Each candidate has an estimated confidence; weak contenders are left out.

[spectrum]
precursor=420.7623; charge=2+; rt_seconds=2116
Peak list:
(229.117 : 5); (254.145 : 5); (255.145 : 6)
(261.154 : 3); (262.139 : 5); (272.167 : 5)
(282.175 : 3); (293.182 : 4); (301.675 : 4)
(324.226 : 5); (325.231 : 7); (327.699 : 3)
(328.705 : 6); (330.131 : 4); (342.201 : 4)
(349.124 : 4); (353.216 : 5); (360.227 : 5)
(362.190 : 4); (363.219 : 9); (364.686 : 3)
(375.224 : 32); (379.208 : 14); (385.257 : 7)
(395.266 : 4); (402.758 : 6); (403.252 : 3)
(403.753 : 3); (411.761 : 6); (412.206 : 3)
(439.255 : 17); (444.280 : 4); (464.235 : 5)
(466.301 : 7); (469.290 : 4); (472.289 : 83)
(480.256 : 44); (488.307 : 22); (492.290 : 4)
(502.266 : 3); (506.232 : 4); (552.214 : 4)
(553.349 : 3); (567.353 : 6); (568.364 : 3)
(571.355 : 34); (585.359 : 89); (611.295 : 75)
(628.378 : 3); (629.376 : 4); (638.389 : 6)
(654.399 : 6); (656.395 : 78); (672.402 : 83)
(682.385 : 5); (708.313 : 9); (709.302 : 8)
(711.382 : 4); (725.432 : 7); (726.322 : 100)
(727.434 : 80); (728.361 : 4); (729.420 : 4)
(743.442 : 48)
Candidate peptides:
1) IAAPLLDK (confidence 0.99)
Modified residues: none; Calculated mass: 839.5117 Da; Precursor error: -1.9 ppm; Matched intensity: 36%; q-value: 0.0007; Species: Phocaeicola dorei; Measured neutral mass: 839.510 Da; Stretches of unproven order: D7-K8
Identified fragments: {"262.139": "y2", "293.182": "y5²⁺", "324.226": "internal PLL", "328.705": "y6²⁺", "342.201": "internal LLD", "353.216": "b4", "375.224": "y3", "395.266": "internal APLL", "411.761": "precursor-H2O²⁺", "439.255": "internal PLLD", "466.301": "b5", "488.307": "y4", "567.353": "y5-H2O", "585.359": "y5", "638.389": "y6-H2O", "656.395": "y6", "727.434": "y7"}

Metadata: Species: Phocaeicola dorei CL02T00C15. Conditions of this sample: strain: CL02T00C15; medium: SAB+ broth. The proteins were cleaved with trypsin. Measurements were performed with timsTOF Pro as the instrument.